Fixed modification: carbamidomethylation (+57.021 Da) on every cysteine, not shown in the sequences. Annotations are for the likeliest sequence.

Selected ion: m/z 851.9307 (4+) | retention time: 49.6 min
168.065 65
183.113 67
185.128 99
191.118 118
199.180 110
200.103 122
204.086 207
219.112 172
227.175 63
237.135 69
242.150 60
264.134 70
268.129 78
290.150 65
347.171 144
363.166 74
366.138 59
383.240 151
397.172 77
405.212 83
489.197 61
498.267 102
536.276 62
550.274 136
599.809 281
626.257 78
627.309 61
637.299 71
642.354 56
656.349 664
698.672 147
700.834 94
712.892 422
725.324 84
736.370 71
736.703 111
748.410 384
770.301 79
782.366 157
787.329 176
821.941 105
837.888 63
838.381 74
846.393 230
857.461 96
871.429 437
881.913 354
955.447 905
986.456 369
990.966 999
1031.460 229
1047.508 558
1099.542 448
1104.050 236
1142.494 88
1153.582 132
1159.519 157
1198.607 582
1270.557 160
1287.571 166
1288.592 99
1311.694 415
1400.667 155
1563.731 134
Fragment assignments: 383.240 is y3 +HVK, 498.267 is y4 +D, 627.309 is y5 +E, 871.429 is y7 +PF, 1031.460 is y8 +C, 1159.519 is y9 +Q, 1287.571 is y10 +Q, 1400.667 is y11 +L, 700.834 is y11 2+, 1563.731 is y12 +Y, 782.366 is y12 2+, 846.393 is y13 2+ +Q, 881.913 is y14 2+ +A, 955.447 is y15 2+ +F, 637.299 is y15 3+, 990.966 is y16 2+ +A, 1047.508 is y17 2+ +I, 698.672 is y17 3+, 1104.050 is y18 2+ +L, 736.370 is y18 3+, 1153.582 is y19 2+ +V, 268.129 is b3 +D[-18.0106]LG, 397.172 is b4 +E, 787.329 is b7 +ENF, 986.456 is b9 +KA, 1099.542 is b10 +L, 550.274 is b10 2+, 1198.607 is b11 +V, 599.809 is b11 2+, 1311.694 is b12 +L, 656.349 is b12 2+, 712.892 is b13 2+ +I, 748.410 is b14 2+ +A, 821.941 is b15 2+ +F, 857.461 is b16 2+ +A, 1142.494 is y9-NH3, 1270.557 is y10-NH3, 837.888 is y13-NH3 2+, 770.301 is b7-NH3, 183.113 is a2, 185.128 is int(AL), 191.118 is int(AF-CO), 199.180 is int(LI-CO), 200.103 is int(AQ), 219.112 is int(AF), 227.175 is int(LI), 237.135 is int(HV), 242.150 is int(LQ), 290.150 is int(AFA), 347.171 is int(FAQ), 363.166 is int(AQY), 405.212 is int(QYL), 489.197 is int(PFED), 626.257 is int(PFEDH), 725.324 is int(PFEDHV), 736.703 is y18 3+ 13C
Best match: D[-18.0106]LGEENFKALVLIAFAQYLQQCPFEDHVK
Match probability: 0.85
Mods: dehydration on D1
Precursor mass error: +0.8 ppm
Bond coverage: 20 of 28
Measured neutral mass: 3403.694 Da
Order not shown by the fragments: D1-G3, E5-F7, K8-A9, P23-F24, H27-K29

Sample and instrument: Sample conditions: material: plasma. Protein cleavage by trypsin. These are HCD spectra.